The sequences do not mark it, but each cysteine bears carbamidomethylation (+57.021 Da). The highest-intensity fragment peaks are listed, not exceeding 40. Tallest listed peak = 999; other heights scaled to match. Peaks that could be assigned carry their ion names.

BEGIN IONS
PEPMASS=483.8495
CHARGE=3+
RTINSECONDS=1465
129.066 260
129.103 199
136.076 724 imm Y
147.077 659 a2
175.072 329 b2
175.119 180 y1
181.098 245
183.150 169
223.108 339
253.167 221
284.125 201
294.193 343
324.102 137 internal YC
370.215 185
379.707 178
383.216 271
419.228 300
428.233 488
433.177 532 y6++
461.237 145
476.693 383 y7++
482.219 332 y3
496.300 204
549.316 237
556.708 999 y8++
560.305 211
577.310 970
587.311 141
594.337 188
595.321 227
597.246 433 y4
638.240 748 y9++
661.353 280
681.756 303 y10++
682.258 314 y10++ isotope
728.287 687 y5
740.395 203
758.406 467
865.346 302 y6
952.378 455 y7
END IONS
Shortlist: {"SSYCSHMDCFR": "99%"}
Modifications: only the fixed ones | Elemental formula: C58H84N18O20S3 | Calculated mass: 1448.5271 Da | Mass error: -0.3 ppm | Explained intensity: 53% | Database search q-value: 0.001 | Order taken from the database: C9-F10

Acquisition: The sample: organism: Bacillus subtilis; material: purified RNA polymerase complex; genotype: RNAP from helD and rpoE (delta) deletion strain; treatment: HelD added; extract: SEC-enriched crosslinked peptides; fraction: SEC fraction 10. Proteins were subjected to digestion with trypsin. Measured on Orbitrap Fusion Lumos.